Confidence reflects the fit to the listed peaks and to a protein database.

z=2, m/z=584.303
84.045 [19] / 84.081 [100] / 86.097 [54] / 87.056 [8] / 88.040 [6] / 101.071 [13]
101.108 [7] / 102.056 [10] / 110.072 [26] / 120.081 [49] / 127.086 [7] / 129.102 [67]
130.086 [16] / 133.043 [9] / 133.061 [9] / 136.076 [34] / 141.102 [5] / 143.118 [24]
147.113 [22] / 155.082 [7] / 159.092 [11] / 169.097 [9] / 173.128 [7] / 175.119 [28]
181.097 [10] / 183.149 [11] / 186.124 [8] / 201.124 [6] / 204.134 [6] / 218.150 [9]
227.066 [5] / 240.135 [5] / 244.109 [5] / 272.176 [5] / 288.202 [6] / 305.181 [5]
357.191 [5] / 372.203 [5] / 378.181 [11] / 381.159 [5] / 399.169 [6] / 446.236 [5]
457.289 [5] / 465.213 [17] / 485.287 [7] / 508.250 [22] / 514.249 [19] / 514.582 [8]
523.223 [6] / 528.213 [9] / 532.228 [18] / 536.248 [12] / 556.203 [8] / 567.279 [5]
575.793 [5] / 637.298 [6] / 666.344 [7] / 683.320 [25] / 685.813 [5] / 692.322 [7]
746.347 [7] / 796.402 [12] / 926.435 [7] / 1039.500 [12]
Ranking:
#1 KGWLFASC[+57.0215]AK 0.99
Formula: C54H82N14O13S
Theoretical neutral mass: 1166.5907 Da
Explained intensity: 54%
Measured neutral mass: 1166.591 Da
Order not shown by the fragments: none
Annotation: imm K-NH3 = 84.081; imm L/I = 86.097; a1 = 101.108; imm F = 120.081; y1-H2O = 129.102; y1-NH3 = 130.086; imm C(cam) = 133.043; y1 = 147.113; imm W = 159.092; b2-NH3 = 169.097; b2 = 186.124; y2-NH3 = 201.124; y2 = 218.150; GWL internal = 357.191; b3 = 372.203; y3 = 378.181; a4 = 457.289; y4 = 465.213; b4 = 485.287; y5 = 536.248; precursor-NH3++ = 575.793; y6 = 683.320; y7 = 796.402; y9 = 1039.500

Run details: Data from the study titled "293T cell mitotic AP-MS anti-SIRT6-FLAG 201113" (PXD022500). The origin of the sample is Homo sapiens. Experimental condition: strain: HEK293T; material: cells; treatment: paclitaxel (mitotic arrest); time: mitosis; medium: DMEM with 10% fetal bovine serum; extract: anti-FLAG immunoprecipitation, in-gel digest. The peptides come from proteins digested with trypsin. MS2 spectra: HCD, acquired on Q Exactive HF.